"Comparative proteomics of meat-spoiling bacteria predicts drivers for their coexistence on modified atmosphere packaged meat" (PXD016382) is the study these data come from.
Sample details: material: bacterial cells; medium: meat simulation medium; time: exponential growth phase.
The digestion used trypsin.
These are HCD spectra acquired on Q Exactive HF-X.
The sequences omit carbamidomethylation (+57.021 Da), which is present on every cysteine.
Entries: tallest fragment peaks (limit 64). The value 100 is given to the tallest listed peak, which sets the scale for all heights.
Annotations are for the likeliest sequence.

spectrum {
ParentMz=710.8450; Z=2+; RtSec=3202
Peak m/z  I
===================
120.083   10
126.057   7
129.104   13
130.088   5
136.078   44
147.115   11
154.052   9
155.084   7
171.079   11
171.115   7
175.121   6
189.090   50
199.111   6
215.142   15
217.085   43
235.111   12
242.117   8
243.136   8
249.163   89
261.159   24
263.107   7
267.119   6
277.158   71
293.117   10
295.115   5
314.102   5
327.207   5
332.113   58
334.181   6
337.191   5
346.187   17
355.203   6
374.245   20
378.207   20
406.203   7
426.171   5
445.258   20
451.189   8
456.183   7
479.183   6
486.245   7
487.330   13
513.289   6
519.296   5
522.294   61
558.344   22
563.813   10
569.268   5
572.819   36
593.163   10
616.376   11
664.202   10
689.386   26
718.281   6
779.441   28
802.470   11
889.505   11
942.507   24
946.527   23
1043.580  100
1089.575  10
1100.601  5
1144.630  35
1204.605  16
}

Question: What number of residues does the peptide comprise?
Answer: Its length is 11 residues.

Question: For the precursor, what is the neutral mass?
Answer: 1419.675 Da, found by subtracting 1.00728 from the m/z and multiplying the difference by 2.

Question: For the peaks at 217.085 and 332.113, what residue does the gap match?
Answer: gap=115.028; residue=aspartate (D); residue mass=115.027

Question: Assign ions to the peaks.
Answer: 147.115 is y1+ +K | 261.159 is y2+ +N | 374.245 is y3+ +L | 487.330 is y4+ +I | 616.376 is y5+ +E | 779.441 is y6+ +Y | 942.507 is y7+ +Y | 1089.575 is y8+ +F | 1204.605 is y9+ +D | 217.085 is b2+ +SE | 332.113 is b3+ +D | 479.183 is b4+ +F | 129.104 is y1-H2O+ | 130.088 is y1-NH3+ | 314.102 is b3-H2O+ | 189.090 is a2+ | 451.189 is a4+ | 406.203 is int. YEI | 426.171 is int. DFY | 456.183 is int. YYE | 569.268 is int. YYEI | 120.083 is imm. F | 136.078 is imm. Y

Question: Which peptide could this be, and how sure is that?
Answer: SEDFYYEILNK (0.99)
Likely interfering peptide: YITPGSLMIVGNR/2 at m/z 710.89, with 175.121 is y1+ | 277.158 is b2+ | 346.187 is y3+ | 378.207 is b3+ | 445.258 is y4+ | 558.344 is y5+ | 689.386 is y6+ | 802.470 is y7+ | 889.505 is y8+ | 946.527 is y9+ | 1043.580 is y10+ | 1144.630 is y11+